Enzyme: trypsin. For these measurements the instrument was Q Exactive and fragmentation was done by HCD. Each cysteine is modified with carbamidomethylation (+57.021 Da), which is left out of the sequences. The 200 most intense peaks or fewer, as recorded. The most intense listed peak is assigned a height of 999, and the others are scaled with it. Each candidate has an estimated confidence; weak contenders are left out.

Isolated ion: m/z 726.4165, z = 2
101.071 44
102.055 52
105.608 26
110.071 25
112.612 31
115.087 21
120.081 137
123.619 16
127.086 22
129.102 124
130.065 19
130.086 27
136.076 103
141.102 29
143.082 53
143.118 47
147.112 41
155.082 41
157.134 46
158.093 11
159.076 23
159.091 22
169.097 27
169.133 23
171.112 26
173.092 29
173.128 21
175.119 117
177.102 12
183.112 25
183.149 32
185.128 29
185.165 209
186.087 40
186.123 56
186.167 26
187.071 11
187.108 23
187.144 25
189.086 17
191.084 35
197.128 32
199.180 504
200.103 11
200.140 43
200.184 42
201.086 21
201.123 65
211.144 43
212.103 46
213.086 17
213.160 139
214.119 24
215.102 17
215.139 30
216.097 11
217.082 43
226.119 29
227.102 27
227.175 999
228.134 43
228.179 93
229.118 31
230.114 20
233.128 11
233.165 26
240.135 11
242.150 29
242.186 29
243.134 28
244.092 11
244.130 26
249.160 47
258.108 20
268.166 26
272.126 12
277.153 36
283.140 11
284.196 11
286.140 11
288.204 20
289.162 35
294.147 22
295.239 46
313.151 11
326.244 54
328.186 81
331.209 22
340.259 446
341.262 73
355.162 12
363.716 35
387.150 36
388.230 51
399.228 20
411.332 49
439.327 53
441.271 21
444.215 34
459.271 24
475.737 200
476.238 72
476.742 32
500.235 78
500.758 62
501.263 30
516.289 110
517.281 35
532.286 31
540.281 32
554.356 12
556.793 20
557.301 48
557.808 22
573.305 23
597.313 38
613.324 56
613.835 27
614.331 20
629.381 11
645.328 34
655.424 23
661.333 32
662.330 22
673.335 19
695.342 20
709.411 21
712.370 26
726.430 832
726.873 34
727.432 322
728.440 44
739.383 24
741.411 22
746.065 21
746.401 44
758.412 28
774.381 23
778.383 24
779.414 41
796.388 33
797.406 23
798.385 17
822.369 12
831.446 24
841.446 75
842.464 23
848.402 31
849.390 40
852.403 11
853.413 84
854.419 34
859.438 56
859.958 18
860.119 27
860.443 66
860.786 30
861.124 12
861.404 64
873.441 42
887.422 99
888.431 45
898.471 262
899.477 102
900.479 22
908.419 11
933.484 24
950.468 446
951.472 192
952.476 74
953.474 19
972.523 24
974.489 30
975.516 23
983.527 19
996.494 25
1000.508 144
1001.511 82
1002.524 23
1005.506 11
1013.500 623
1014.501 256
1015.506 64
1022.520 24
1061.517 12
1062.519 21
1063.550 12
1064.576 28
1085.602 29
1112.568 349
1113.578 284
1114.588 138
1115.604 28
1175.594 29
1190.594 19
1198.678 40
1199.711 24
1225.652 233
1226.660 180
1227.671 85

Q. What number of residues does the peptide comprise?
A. Its length is 14 residues.

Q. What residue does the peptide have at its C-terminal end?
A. Residue: arginine (R).

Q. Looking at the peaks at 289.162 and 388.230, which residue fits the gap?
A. The step is 99.068; valine (V) has residue mass 99.068 and matches it.

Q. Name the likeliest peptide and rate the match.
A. ILLVDGDPLGAVNR
Reliability: very high

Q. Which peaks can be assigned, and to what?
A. internal LG-CO at 143.118, y1-NH3+ at 158.093, internal LG at 171.112, y1+ at 175.119, internal PL-CO at 183.149, internal LV-CO at 185.165, internal VN-CO at 186.123, internal LV-CO M+1 at 186.167, internal VD-CO at 187.108, a2+ at 199.180, a2+ M+1 at 200.184, internal PL at 211.144, internal DP at 213.086, internal LV at 213.160, internal VN at 214.119, internal VD at 215.102, b2+ at 227.175, internal GAV at 228.134, b2+ M+1 at 228.179, internal LGA at 242.150, internal PLG at 268.166, internal VDG at 272.126, y2+ at 289.162, internal LLV at 326.244, internal LVD at 328.186, b3+ at 340.259, b3+ M+1 at 341.262, y7++ at 363.716, internal VDGD at 387.150, y3+ at 388.230, a4+ at 411.332, b4+ at 439.327, internal LLVD at 441.271, y4+ at 459.271, y5+ at 516.289, b5+ at 554.356, y11++ at 556.793, y12++ at 613.324, y8+ at 841.446, y9+ at 898.471, y9+ M+1 at 899.477, y9+ M+2 at 900.479, y10+ at 1013.500, y10+ M+1 at 1014.501, y10+ M+2 at 1015.506, y11+ at 1112.568, y11+ M+1 at 1113.578, y11+ M+2 at 1114.588, y12+ at 1225.652, y12+ M+1 at 1226.660, y12+ M+2 at 1227.671

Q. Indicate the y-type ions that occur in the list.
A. y1, y2, y3, y4, y5, y7, y8, y9, y10, y11 and y12.